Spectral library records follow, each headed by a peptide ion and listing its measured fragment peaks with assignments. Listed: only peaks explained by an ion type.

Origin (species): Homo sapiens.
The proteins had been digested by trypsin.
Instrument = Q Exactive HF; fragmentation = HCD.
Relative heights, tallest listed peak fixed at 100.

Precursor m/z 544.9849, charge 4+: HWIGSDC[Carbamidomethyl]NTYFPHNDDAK
110.072 (29) imm H
120.081 (22) imm F
129.102 (54) y1-H2O
130.087 (20) y1-NH3
133.043 (14) imm C(cam)
136.076 (62) imm Y
147.113 (55) y1
200.139 (20) y2-H2O
201.123 (8) y2-NH3
218.150 (100) y2
296.151 (11) a2
324.144 (20) b2
398.680 (9) y7²⁺
437.229 (7) b3
494.251 (7) b4
562.247 (5) y5
563.272 (7) b5-H2O
696.315 (8) b6
699.315 (5) y6
796.352 (20) y7
Match probability: 99%

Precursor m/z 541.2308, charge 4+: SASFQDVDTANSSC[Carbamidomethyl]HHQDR
101.071 (27) imm Q
110.072 (44) imm H
120.081 (50) imm F
131.081 (100) a2
159.077 (62) b2
175.119 (72) y1
228.097 (13) b3-H2O
246.108 (15) b3
290.146 (13) y2
375.165 (16) b4-H2O
391.164 (19) int. FQD
418.204 (28) y3
470.195 (14) y7²⁺
478.191 (14) int. SFQD
513.713 (30) y8²⁺
555.264 (49) y4
561.732 (11) y9-H2O²⁺
562.223 (12) y9-NH3²⁺
570.734 (55) y9²⁺
606.251 (46) y10²⁺
636.256 (23) b6
656.778 (31) y11²⁺
692.320 (21) y5
705.281 (20) y12-H2O²⁺
705.777 (24) y12-NH3²⁺
714.286 (52) y12²⁺
821.337 (23) y14²⁺
852.350 (14) y6
939.387 (16) y7
1026.415 (18) y8
1140.461 (10) y9
Match probability: 99%